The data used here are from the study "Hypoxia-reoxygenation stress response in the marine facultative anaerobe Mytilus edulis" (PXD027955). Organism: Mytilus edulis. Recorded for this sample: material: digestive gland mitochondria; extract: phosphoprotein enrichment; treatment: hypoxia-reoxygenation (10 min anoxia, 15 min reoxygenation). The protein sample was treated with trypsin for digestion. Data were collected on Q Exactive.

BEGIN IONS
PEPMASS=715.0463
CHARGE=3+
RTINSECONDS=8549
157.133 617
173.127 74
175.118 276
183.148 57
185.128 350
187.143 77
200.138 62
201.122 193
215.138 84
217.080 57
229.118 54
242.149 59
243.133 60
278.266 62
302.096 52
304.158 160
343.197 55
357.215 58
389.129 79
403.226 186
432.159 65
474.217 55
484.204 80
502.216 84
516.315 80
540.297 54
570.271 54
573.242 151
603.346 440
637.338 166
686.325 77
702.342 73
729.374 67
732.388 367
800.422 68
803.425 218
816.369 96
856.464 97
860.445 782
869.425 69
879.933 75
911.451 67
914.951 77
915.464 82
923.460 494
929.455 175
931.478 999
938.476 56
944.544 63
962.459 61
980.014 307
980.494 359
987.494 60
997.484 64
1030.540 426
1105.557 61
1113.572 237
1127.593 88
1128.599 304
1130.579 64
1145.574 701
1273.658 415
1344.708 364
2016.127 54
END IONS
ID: AIISADDLAKDVAGAESLVER
Confidence: 99%
Molecular formula: C91H155N25O34 | Monoisotopic mass: 2142.1168 Da | Precursor mass error: +0.1 ppm | Intensity explained: 74% | Bond coverage: 17 of 20 | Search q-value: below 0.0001 | Protein match: SPTA (MEDL_68691, A0A8S3VPY6) | Species: Mytilus edulis | Order not fixed by the main ion series: A1-I2, A5-D7
Ions assigned: 175.118 y1 | 304.158 y2 | 403.226 y3 | 516.315 y4 | 603.346 y5 | 732.388 y6 | 803.425 y7 | 860.445 y8 | 931.478 y9 | 1030.540 y10 | 1145.574 y11 | 1273.658 y12 | 637.338 y12 2+ | 1344.708 y13 | 879.933 y17 2+ | 923.460 y18 2+ | 980.014 y19 2+ | 185.128 b2 | 686.325 b7 | 1113.572 b11 | 914.951 y18-NH3 2+ | 157.133 a2 | 173.127 internal IS-CO | 200.138 internal AK | 201.122 internal IS | 217.080 internal ES | 229.118 internal DL | 302.096 internal ADD | 343.197 internal KDV | 389.129 internal SADD